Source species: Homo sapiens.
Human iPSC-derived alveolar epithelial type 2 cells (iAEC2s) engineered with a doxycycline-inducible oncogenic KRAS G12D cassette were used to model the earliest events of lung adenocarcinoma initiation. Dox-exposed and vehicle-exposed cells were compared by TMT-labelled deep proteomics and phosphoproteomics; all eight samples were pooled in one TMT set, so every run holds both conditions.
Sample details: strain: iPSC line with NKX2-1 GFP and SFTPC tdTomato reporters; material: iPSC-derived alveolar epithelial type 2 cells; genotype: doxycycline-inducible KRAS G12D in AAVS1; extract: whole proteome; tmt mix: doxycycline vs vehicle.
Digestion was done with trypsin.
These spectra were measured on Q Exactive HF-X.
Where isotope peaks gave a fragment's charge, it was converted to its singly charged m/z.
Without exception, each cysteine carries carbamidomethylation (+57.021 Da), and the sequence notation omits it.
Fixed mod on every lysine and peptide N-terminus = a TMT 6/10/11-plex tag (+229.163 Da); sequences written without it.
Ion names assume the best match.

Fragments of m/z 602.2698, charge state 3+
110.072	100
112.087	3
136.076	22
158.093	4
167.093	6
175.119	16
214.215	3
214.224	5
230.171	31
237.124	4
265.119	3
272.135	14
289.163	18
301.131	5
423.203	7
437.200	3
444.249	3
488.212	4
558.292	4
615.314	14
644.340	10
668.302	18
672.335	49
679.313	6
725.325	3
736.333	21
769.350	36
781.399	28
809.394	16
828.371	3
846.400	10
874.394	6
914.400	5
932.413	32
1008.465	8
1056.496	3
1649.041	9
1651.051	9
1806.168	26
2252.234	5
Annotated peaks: 110.07 = immonium H; 112.09 = immonium R-17; 136.08 = immonium Y; 158.09 = y1-17; 175.12 = y1; 230.17 = intact tag; 237.12 = int(YT-28); 265.12 = int(YT); 272.14 = y2-17; 289.16 = y2; 301.13 = int(HY); 437.20 = b6^2; 444.25 = b2-64; 488.21 = y4-17; 558.29 = b3-64; 615.31 = b4-64; 668.30 = y5; 672.34 = b5-64; 679.31 = b4; 736.33 = b5; 769.35 = y6; 809.39 = b6-64; 914.40 = y7-18; 932.41 = y7
Rank 1: M(+15.99)MNGGHYTYSENR (50%); or MM(+15.99)NGGHYTYSENR (45%)
Taxon: Homo sapiens
Measured neutral mass: 1803.788 Da